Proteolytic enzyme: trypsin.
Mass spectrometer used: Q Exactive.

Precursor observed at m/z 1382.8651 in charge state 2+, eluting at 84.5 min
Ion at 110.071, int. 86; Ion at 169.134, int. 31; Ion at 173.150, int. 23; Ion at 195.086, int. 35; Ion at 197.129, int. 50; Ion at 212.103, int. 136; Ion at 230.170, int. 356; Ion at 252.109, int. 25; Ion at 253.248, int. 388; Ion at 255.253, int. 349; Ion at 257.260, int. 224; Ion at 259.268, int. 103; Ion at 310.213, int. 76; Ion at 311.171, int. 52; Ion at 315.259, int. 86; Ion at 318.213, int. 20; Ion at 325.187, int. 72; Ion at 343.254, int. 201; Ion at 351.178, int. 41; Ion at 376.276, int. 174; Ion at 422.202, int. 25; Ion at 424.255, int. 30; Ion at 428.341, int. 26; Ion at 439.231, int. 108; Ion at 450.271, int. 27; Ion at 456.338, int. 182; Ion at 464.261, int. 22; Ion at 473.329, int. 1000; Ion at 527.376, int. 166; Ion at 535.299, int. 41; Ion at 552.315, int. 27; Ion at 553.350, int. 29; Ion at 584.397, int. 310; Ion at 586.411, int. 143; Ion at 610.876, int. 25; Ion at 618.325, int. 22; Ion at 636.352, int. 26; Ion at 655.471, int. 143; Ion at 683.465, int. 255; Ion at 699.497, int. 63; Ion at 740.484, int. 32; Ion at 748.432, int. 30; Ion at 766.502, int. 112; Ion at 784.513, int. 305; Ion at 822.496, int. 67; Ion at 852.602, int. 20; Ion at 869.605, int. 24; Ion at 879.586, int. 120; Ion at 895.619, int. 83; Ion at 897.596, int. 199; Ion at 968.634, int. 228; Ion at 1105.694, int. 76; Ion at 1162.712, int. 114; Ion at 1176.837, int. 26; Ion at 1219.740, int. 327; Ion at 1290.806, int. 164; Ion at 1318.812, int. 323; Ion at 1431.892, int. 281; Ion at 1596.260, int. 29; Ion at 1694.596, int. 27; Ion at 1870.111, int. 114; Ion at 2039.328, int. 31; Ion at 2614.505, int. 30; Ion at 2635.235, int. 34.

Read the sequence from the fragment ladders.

Precursor m/z 1382.8651 at 2+ works out to 2763.716 Da neutral mass.

With water plus a proton (19.018) as the starting point, the y ladder from the C-terminus reads:
y1 376.276: +357.258 = K(+229.16)
y2 473.329: +97.053 = P
y3 586.411: +113.082 = L/I
y4 699.497: +113.086 = L/I
y6 895.619: +196.122 = perhaps P + V (order unknown)
Last y ion to whole peptide (MH+): 1869.10 = a stretch that the mass alone does not identify

The b series goes from the N-terminus, and its starting value is a proton (1.007):
b1 343.254: +342.247 = L/I with the terminal +229.16
b2 456.338: +113.084 = L/I
b3 527.376: +71.038 = A
b4 584.397: +57.021 = G
b5 683.465: +99.068 = V
b6 784.513: +101.048 = T
b7 897.596: +113.083 = L/I
b8 968.634: +71.038 = A
b9 1105.694: +137.060 = H
b10 1162.712: +57.018 = G
b11 1219.740: +57.028 = G
b12 1318.812: +99.072 = V
b13 1431.892: +113.080 = L/I
b(n) 1870.111: +438.219 = a stretch that the mass alone does not identify

Partial sequence: (+229.16)-LLAGVTLAHGGVL[438.219][196.122]LLPK(+229.16). L = Leu or Ile.

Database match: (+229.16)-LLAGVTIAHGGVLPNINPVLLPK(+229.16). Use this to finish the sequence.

The gap of 438.219 is PNIN, calculated 438.223.
The gap of 196.122 is PV, calculated 196.121.
Whole peptide: calculated 2763.714 Da, measured 2763.716.

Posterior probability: 0.99
Ions assigned: Imm-H 110.071, PV-CO internal 169.134, HG internal 195.086, PV internal 197.129, PN internal 212.103, whole tag 230.170, HGG internal 252.109, VLP internal 310.213, NPV internal 311.171, a1 315.259, LPN internal 325.187, b1 343.254, HGGV internal 351.178, y1 376.276, VLPN internal 424.255, a2 428.341, PNIN internal 439.231, b2 456.338, y2 473.329, b3 527.376, b4 584.397, y3 586.411, a5 655.471, b5 683.465, y4 699.497, b6-H2O 766.502, b6 784.513, a7 869.605, b7-H2O 879.586, y6 895.619, b7 897.596, b8 968.634, b9 1105.694, b10 1162.712, b11 1219.740, a12 1290.806, b12 1318.812, b13 1431.892, b17 1870.111